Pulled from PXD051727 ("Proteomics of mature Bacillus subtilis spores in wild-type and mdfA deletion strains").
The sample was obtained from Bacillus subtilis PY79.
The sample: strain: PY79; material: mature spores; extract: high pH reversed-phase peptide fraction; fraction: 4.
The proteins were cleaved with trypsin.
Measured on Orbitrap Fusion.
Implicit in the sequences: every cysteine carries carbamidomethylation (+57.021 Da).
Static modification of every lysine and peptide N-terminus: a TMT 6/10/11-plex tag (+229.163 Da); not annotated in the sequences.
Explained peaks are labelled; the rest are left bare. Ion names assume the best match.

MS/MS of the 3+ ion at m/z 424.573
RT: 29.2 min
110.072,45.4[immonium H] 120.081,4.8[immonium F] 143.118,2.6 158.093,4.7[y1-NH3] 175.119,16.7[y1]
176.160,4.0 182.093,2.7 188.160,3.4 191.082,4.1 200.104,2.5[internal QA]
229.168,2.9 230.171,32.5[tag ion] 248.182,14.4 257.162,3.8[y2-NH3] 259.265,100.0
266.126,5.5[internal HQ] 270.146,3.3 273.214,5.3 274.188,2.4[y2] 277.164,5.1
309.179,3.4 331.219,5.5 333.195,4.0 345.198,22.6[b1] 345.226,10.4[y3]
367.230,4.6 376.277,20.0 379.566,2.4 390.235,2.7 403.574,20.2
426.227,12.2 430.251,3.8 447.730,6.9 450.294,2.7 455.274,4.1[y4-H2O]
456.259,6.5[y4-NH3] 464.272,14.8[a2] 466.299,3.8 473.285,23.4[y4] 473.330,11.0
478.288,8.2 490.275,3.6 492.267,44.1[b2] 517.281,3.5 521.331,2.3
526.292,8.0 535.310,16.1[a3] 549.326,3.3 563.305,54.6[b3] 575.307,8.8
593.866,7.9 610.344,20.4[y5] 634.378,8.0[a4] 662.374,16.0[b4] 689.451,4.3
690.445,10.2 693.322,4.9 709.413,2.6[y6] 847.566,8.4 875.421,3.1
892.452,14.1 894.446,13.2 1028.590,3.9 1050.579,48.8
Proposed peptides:
1. DFAVHQAVR [0.99]
Matched intensity: 47%
Bond coverage: 8 of 8
Stretches of unproven order: none